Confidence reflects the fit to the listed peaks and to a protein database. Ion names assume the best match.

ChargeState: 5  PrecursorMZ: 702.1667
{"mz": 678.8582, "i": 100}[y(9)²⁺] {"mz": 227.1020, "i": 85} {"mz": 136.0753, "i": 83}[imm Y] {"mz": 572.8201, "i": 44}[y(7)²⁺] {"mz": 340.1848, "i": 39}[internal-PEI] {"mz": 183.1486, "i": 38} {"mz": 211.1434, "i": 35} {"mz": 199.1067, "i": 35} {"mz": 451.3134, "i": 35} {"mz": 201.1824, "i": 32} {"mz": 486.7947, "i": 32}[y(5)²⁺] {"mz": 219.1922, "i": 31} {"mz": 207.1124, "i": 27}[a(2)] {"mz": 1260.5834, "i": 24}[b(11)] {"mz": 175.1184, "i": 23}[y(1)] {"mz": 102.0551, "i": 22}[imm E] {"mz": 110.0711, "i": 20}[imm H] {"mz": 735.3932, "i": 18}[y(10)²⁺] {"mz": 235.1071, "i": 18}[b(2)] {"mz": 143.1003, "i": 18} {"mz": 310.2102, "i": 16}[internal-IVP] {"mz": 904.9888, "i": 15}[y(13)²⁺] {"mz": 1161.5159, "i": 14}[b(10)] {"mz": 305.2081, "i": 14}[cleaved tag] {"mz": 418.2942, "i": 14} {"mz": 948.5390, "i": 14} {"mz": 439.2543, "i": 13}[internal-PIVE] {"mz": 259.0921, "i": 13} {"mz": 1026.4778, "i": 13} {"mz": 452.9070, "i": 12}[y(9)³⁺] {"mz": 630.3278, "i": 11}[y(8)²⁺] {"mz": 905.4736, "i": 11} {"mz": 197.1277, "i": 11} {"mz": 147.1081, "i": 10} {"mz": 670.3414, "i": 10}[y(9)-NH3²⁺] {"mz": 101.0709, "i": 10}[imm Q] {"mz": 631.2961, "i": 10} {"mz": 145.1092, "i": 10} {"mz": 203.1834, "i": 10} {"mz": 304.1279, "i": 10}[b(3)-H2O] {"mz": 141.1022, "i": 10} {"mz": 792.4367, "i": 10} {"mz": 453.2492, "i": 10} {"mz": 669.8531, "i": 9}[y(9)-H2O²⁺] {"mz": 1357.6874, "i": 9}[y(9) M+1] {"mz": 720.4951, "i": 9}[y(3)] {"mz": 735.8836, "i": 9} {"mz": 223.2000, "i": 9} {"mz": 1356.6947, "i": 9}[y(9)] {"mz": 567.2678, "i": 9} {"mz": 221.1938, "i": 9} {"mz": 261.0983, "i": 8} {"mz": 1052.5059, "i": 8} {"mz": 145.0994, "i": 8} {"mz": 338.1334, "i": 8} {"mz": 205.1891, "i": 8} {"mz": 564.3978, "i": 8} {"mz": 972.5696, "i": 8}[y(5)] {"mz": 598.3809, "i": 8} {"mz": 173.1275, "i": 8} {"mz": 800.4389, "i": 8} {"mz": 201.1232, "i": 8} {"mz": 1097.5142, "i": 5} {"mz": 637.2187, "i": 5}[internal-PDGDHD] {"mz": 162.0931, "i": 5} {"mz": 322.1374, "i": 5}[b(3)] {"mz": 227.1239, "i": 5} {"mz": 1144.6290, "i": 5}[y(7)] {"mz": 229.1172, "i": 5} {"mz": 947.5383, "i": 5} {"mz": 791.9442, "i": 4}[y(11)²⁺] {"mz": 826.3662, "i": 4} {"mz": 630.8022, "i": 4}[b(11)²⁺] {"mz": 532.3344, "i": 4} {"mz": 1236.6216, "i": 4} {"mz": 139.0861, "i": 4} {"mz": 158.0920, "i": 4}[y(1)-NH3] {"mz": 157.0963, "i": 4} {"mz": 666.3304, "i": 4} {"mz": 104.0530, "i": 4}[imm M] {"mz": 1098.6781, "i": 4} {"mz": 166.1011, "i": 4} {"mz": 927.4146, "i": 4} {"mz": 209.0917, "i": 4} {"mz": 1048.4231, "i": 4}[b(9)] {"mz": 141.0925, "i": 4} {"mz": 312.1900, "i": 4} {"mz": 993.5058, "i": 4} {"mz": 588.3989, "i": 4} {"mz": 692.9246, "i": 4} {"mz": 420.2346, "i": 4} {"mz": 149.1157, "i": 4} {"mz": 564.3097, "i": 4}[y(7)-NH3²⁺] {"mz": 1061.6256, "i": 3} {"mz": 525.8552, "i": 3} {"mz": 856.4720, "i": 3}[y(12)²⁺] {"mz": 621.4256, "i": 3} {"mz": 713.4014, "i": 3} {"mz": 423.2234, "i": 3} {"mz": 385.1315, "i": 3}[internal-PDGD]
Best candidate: YASIC(+57.02)QMHGIVPIVEPEILPDGDHDLK(+304.21)R, 0.99
Modified residues: carbamidomethylation on C5 and an iTRAQ 8-plex tag on K27
Elemental formula: C148[13C]7H248N41[15N]O46S2
Precursor mass error: -0.9 ppm
Matched intensity: 50%
Protein's organism: Ctenopharyngodon idella
Residues whose order the peaks leave open: Y1-A2, I4-G9, P12-E15, G22-D23, H24-D25, L26-K27

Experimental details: The origin of the sample is Ctenopharyngodon idella. The proteins were cleaved with trypsin. The instrument was Q Exactive.